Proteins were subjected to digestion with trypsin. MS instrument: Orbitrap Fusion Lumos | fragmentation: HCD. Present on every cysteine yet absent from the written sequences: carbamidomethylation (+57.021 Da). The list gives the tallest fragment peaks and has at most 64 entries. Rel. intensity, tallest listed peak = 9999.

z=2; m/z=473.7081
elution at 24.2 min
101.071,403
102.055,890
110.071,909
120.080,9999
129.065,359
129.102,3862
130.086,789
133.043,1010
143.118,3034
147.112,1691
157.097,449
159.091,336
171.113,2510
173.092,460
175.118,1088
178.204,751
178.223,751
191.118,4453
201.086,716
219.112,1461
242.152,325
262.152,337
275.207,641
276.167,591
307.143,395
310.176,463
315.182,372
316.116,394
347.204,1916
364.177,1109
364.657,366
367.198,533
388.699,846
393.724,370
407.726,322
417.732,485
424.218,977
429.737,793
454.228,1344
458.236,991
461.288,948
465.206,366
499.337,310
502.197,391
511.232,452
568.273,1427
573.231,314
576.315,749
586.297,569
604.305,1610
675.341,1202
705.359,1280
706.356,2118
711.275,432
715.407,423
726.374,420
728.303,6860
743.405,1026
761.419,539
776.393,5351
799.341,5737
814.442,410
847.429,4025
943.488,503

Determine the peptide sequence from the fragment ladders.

Precursor at m/z 473.7081 and 2+, hence neutral mass 945.402 Da.

Take water plus a proton (19.018) as the start and read the y series from the C-terminus:
y1 147.112: +128.094 = K
y2 310.176: +163.064 = Y
y3 367.198: +57.022 = G
y4 454.228: +87.030 = S
y5 568.273: +114.045 = N
y6 728.303: +160.030 = C(+57.02)
y7 799.341: +71.038 = A
Interval from the last y ion to the full peptide (MH+): 147.07 = F

With a calculated mass of 945.401 Da, FACNSGYK is the matched peptide.

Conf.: 0.99
Explained peaks: imm F 120.080; y6 728.303; y7 799.341; a2 191.118; y1-H2O 129.102; y1 147.112; b2 219.112; y5 568.273; y4 454.228; imm C(cam) 133.043; y1-NH3 130.086; y3 367.198; y2 310.176; y6-NH3 711.275; y6^2 364.657
Further peaks fit a co-eluting peptide: KRELSEAEQATR/3 at m/z 473.25, with y1 175.118; y2 276.167; y3 347.204; y5 604.305; y6 675.341; b6 743.405; b7 814.442; b8 943.488